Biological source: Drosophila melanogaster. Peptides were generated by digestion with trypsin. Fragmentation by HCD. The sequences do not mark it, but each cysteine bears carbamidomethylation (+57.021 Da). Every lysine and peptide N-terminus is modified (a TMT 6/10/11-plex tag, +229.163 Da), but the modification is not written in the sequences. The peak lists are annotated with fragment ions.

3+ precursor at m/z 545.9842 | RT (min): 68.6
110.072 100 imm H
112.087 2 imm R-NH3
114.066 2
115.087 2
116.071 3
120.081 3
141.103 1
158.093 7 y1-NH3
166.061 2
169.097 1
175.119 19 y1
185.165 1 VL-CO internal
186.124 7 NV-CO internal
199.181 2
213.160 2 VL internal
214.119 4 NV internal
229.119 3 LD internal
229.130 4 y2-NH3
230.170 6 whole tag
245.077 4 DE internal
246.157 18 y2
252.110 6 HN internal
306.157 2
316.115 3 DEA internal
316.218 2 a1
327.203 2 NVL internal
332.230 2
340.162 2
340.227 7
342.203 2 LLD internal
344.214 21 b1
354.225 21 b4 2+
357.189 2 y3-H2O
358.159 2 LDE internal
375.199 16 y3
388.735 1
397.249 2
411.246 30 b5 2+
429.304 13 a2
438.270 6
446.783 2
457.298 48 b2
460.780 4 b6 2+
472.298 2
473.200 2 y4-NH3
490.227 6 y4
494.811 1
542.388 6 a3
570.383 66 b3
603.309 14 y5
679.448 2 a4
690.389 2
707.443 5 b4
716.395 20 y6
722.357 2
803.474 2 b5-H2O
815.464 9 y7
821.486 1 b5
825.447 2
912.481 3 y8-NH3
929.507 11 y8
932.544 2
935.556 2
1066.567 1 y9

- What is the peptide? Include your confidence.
  NLLHNVLLDEAR
Confidence: high
Close rivals: none found

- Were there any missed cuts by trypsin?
  No.